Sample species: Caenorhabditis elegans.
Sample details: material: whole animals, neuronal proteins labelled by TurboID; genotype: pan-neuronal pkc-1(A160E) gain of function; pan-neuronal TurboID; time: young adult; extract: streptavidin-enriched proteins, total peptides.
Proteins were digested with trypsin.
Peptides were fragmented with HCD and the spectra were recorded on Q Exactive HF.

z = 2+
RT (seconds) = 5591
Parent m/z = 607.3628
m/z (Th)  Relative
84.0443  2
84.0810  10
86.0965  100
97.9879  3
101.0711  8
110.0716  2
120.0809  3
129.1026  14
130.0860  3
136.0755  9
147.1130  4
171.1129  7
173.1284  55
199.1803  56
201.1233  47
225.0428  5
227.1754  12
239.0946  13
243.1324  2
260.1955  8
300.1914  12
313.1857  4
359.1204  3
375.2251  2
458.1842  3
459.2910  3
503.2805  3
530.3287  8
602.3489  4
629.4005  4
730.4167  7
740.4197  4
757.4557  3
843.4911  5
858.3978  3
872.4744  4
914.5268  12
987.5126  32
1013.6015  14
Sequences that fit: {"TVVAIQVQDLK": "99%"}
PTMs: none; Elemental formula: C54H96N14O17; Intensity explained: 65%; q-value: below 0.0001; Source protein: Kinesin-like protein unc-104 (unc-104, P23678); Position in protein: 759-769; Order not fixed by the main ion series: T1-V2
Fragment assignments:
| m/z | ion |
|---|---|
| 84.0443 | Q-NH3 immonium |
| 84.0810 | K-NH3 immonium |
| 86.0965 | L/I immonium |
| 101.0711 | Q immonium |
| 129.1026 | y1-H2O |
| 130.0860 | y1-NH3 |
| 147.1130 | y1 |
| 171.1129 | VA internal |
| 173.1284 | a2 |
| 201.1233 | b2 |
| 260.1955 | y2 |
| 300.1914 | b3 |
| 313.1857 | AIQ internal |
| 375.2251 | y3 |
| 503.2805 | y4 |
| 602.3489 | y5 |
| 730.4167 | y6 |
| 843.4911 | y7 |
| 914.5268 | y8 |
| 1013.6015 | y9 |